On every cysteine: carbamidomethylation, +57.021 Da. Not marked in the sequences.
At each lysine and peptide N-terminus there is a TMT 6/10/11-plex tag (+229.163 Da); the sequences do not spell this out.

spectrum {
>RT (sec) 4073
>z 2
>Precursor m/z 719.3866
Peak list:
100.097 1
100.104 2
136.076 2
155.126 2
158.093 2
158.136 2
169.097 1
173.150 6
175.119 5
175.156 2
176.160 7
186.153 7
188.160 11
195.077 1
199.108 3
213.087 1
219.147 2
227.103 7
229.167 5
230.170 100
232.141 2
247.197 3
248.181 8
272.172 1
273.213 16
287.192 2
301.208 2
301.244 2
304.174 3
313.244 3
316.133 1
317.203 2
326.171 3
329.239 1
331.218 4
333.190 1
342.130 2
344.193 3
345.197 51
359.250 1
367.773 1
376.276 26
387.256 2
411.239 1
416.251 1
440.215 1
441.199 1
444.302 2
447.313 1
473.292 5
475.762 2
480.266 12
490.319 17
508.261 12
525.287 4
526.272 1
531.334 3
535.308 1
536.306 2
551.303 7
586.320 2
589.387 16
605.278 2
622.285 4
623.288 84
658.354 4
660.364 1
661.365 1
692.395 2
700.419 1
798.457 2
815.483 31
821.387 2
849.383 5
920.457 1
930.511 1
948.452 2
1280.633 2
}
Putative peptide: DYDPEVNK - confident, 99%
Modifications: only the fixed ones | Monoisotopic mass: 1436.7553 Da | Error: +2.3 ppm | Bond coverage: 6 of 7 | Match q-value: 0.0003 | Observed mass: 1436.759 Da
Fragment ions: y1 = 376.276, y2 = 490.319, y3 = 589.387, y5 = 815.483, y6 = 930.511, b1 = 345.197, b2 = 508.261, b3 = 623.288, b5 = 849.383, b6 = 948.452, y1-NH3 = 359.250, y2-NH3 = 473.292, y4-H2O = 700.419, y5-NH3 = 798.457, b3-H2O = 605.278, a1 = 317.203, a2 = 480.266, a5 = 821.387, a6 = 920.457, internal PE-CO = 199.108, internal DP = 213.087, internal PE = 227.103, internal PEV = 326.171, internal DPE = 342.130, internal PEVN = 440.215, internal DPEV = 441.199, imm(Y) = 136.076, tag ion = 230.170

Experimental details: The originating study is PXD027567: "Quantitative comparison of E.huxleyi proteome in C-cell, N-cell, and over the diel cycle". The analysed material came from Emiliania huxleyi. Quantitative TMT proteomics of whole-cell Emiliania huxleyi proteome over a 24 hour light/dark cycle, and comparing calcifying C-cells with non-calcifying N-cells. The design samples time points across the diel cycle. The peptides come from proteins digested with trypsin. Spectra from Q Exactive HF, fragmentation method HCD.